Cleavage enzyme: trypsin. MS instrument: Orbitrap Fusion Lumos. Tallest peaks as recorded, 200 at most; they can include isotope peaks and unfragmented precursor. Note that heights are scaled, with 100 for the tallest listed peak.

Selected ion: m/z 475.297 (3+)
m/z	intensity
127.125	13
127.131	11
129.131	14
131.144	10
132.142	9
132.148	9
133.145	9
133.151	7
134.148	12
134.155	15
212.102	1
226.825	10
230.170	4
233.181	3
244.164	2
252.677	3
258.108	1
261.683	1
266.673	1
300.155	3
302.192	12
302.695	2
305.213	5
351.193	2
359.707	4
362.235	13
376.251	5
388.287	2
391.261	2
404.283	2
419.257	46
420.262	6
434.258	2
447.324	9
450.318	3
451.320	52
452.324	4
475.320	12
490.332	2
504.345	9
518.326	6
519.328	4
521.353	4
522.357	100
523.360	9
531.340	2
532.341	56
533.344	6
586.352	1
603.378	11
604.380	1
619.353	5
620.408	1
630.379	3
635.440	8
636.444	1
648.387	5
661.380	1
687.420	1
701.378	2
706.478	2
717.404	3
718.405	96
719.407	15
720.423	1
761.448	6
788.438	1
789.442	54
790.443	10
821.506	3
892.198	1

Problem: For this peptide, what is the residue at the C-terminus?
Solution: K, lysine.

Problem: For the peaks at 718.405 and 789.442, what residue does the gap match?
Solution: Gap of 71.037 observed, consistent with residue mass 71.037 for alanine (A).

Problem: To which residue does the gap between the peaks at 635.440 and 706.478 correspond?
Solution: Gap: 71.038 | Match: alanine (A) | Residue mass: 71.037

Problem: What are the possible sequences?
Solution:
  (tmtpro)-NIADAIAK(tmtpro): near certain

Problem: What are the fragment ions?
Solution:
127.125	reporter ion
127.131	reporter ion
129.131	reporter ion
131.144	reporter ion
132.142	reporter ion
132.148	reporter ion
133.145	reporter ion
133.151	reporter ion
134.148	reporter ion
134.155	reporter ion
258.108	int(ADA)
261.683	y2²⁺
300.155	int(IAD)
305.213	cleaved tag
391.261	a1
419.257	b1
420.262	b1+i
451.320	y1
452.324	y1+i
504.345	a2
522.357	y2
523.360	y2+i
532.341	b2
533.344	b2+i
586.352	b3-NH3
603.378	b3
604.380	b3+i
635.440	y3
636.444	y3+i
701.378	b4-NH3
706.478	y4
718.405	b4
719.407	b4+i
761.448	a5
789.442	b5
790.443	b5+i
821.506	y5

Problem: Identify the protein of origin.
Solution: Putative type 4 fimbrial biogenesis protein PilM (pilM, Q6MMP1), residues 324 to 331.

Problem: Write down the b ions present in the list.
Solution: b1, b2, b3, b4 and b5.

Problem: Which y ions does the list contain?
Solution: y1, y2, y3, y4 and y5.

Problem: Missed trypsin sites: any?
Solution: None present.